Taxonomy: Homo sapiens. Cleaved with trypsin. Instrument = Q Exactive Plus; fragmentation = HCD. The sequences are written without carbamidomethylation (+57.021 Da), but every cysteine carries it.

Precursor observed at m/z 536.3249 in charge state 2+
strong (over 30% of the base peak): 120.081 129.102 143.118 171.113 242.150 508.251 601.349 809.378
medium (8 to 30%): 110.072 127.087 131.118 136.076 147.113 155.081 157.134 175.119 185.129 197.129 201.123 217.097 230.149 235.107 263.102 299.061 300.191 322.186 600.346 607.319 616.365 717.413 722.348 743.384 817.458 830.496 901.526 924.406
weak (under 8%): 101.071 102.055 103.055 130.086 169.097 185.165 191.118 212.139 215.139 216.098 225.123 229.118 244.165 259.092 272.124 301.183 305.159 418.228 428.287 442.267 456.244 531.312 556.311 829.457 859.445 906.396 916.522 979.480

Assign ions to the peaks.
y3 +PAL 300.191, y4 +K 428.287, y6 +ST 616.365, y7 +T 717.413, y8 +L 830.496, y9 +A 901.526, b2 +AV 171.113, b3 +A 242.150, y2-H2O 185.129, y9-H2O 2+ 442.267, a2 143.118, int(TSTK) 418.228

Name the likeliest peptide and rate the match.
AVALTSTKPAL - 0.99
Probably co-isolated: FDSDVGEFR [z=2] - y1 175.119, b2 263.102, y2 322.186, y4 508.251, y5 607.319, y6 722.348, y7 809.378, y8 924.406